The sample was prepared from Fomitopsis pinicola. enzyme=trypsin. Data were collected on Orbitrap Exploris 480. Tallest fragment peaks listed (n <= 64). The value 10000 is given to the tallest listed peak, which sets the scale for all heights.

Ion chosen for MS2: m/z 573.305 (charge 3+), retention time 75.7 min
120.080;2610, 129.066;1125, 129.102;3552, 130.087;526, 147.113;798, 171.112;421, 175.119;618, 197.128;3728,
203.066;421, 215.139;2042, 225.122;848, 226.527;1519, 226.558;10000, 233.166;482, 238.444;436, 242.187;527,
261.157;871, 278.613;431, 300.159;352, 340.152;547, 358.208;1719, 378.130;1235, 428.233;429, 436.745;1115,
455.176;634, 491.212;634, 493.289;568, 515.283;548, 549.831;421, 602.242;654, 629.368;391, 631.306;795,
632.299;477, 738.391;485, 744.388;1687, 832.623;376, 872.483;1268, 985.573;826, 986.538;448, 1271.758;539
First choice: EIDDFLIKLDGTPNK (0.99)
Mods: none
Backbone bonds with an ion: 9 of 14
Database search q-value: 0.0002
Measured neutral mass: 1716.893 Da
Fragment annotation:
m/z 120.080: F immonium
m/z 129.102: y1-H2O
m/z 130.087: y1-NH3
m/z 147.113: y1
m/z 215.139: a2
m/z 225.122: b2-H2O
m/z 242.187: internal IK
m/z 261.157: y2
m/z 340.152: b3-H2O
m/z 358.208: y3
m/z 378.130: internal DDF
m/z 428.233: y8-NH3(2+)
m/z 436.745: y8(2+)
m/z 455.176: b4-H2O
m/z 491.212: internal IDDF
m/z 493.289: y9(2+)
m/z 549.831: y10(2+)
m/z 602.242: b5-H2O
m/z 631.306: y6
m/z 738.391: y13(2+)
m/z 744.388: y7
m/z 872.483: y8
m/z 985.573: y9